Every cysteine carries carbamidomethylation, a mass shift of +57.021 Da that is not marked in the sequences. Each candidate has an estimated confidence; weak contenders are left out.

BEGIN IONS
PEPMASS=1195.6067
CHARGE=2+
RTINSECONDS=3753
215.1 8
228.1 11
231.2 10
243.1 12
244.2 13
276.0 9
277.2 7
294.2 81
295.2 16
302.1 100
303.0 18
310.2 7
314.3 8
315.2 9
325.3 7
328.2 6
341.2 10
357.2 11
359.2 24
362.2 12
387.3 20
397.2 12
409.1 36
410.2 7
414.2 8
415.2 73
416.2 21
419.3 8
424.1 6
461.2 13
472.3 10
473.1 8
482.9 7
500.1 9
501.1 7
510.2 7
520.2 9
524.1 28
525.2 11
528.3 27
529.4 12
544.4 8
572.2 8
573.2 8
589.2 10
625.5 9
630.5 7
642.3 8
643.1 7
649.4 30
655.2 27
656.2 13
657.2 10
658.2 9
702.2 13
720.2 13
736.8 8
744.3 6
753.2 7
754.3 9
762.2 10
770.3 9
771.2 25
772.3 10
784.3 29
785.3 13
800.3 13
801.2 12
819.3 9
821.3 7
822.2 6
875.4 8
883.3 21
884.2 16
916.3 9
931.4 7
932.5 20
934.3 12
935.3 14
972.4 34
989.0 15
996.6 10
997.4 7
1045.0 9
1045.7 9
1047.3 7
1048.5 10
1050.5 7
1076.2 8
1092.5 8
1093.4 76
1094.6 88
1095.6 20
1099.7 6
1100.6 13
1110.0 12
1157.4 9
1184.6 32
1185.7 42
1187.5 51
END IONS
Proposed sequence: TAEIINEYLHLPIVEMDDFK - confident
Modified residues: none
Molecular formula: C109H168N24O34S
Calculated monoisotopic mass: 2389.1875 Da
Explained intensity: 47%
Bonds covered: 13 of 19
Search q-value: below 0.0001
Source protein: Uncharacterized phosphatase PhoE (phoE, O07617)
Position in protein: 62-81
Species: Bacillus subtilis
Observed mass: 2389.199 Da
Order not shown by the fragments: T1-E3, Y8-H10, P12-I13, F19-K20
What each peak is: 294.2 y2 | 409.1 y3 | 524.1 y4 | 655.2 y5 | 784.3 y6 | 883.3 y7 | 1093.4 y9 | 1045.0 y17++ | 302.1 b3 | 415.2 b4 | 528.3 b5 | 642.3 b6 | 771.2 b7 | 1184.6 b10 | 397.2 b4-H2O | 510.2 b5-H2O | 753.2 b7-H2O | 754.3 b7-NH3 | 916.3 b8-H2O | 387.3 a4 | 1187.5 precursor-NH3++ | 410.2 y3 iso1 | 416.2 b4 iso1 | 525.2 y4 iso1 | 529.4 b5 iso1 | 656.2 y5 iso1 | 772.3 b7 iso1 | 785.3 y6 iso1

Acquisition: Organism: Bacillus subtilis subsp. subtilis NCIB 3610 = ATCC 6051 = DSM 10. The sample: strain: NCIB 3610; material: pellicle biofilm cells; time: 32 h. Enzymatic digestion was performed using trypsin. The spectra were recorded with HCD fragmentation. Expect fragment mass errors of up to 0.5 m/z.